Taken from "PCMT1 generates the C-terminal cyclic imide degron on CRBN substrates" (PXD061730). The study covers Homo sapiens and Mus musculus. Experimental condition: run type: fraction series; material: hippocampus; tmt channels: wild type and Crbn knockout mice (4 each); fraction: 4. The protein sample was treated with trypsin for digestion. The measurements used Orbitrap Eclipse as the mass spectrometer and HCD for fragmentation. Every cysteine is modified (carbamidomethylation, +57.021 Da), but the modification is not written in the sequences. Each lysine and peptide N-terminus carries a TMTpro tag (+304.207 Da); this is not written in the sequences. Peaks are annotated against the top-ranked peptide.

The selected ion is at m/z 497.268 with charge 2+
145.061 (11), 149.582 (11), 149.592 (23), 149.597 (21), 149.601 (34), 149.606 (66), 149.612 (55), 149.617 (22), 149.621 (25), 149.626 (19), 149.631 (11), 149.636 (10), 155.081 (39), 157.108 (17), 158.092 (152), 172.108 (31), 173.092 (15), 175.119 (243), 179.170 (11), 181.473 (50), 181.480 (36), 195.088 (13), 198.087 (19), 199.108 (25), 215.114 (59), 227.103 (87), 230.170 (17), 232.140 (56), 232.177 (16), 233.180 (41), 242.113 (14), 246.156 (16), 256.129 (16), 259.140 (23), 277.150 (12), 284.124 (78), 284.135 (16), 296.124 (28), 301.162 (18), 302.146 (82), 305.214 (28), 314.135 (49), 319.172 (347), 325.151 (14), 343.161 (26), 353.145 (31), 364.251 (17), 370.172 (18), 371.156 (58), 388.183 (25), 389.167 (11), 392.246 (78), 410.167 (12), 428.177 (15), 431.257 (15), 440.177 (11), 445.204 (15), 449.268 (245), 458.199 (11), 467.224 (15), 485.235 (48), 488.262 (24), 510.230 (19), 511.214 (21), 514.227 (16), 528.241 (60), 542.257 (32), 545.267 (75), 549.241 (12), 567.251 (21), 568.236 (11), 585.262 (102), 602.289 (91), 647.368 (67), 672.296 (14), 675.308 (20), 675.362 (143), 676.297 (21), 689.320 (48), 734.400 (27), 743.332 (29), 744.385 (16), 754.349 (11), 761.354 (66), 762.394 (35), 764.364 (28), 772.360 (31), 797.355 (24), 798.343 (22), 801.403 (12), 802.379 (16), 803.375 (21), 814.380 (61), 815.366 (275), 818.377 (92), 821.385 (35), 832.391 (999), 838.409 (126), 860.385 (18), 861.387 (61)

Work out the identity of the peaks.
157.108 [y1-18] | 158.092 [y1-17] | 175.119 [y1] | 215.114 [y2-17] | 232.140 [y2] | 284.124 [internal GPE] | 296.124 [internal PES-18] | 301.162 [y3-18] | 302.146 [y3-17] | 305.214 [cleaved tag] | 314.135 [internal PES] | 319.172 [y3] | 364.251 [a1] | 371.156 [internal GPES] | 392.246 [b1] | 431.257 [b2-18] | 449.268 [b2] | 488.262 [prec-18^2] | 528.241 [y5-17] | 545.267 [y5] | 585.262 [y6-17] | 602.289 [y6] | 647.368 [a4] | 675.362 [b4] | 734.400 [a5] | 744.385 [b5-18] | 762.394 [b5] | 801.403 [b6-18]

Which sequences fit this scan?
SGPESGR (fairly confident)

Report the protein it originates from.
Actin-binding LIM protein 3 (ABLIM3, O94929, Homo sapiens), residues 401 to 407 (shared; other genes: 1).

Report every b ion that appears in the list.
b1, b2, b4 and b5.